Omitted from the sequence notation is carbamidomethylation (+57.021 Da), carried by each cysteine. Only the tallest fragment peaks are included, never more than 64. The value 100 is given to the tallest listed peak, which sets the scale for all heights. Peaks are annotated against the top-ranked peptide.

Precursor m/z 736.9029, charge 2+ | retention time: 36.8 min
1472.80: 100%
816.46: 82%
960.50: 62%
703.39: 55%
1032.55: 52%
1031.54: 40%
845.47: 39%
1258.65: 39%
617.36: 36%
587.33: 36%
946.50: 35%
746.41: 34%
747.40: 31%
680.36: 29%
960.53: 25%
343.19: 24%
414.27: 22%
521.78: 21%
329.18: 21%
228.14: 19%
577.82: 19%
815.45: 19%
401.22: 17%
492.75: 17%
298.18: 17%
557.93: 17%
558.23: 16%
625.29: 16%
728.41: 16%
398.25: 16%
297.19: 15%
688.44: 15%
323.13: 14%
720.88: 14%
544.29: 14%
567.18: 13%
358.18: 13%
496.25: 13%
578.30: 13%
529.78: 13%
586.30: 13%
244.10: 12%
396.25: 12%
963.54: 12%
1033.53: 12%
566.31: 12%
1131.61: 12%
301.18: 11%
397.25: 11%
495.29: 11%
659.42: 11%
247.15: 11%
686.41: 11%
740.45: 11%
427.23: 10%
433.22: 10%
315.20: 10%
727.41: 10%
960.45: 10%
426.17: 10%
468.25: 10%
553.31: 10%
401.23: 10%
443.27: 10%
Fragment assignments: 617.36 y5, 746.41 y6 +E, 845.47 y7 +V, 960.50 y8 +D, 1031.54 y9 +A, 1258.65 y12 +GAV, 680.36 y13(2+) +T, 343.19 b4, 727.41 b8, 495.29 b6-H2O, 315.20 a4, 1472.80 prec, 329.18 internal TGAV
Peptide call: LTGAVADVETEVIR [0.99]
Chemical formula: C63H109N17O23
Calculated mass: 1471.7882 Da
Share of listed intensity explained: 33%
Cleavages seen: 8 of 13
Source protein: Cyclic nucleotide-binding protein (BruAb1_1980, Q57AQ0)
Position in protein: 94-107

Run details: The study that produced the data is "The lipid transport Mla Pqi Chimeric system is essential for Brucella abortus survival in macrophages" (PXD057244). Biological source: Brucella abortus. Conditions of this sample: material: cell lysate; extract: Strep-tag affinity pull-down of MpcA (MagStrep XT beads). Cleaved with trypsin. These spectra were measured on timsTOF Pro.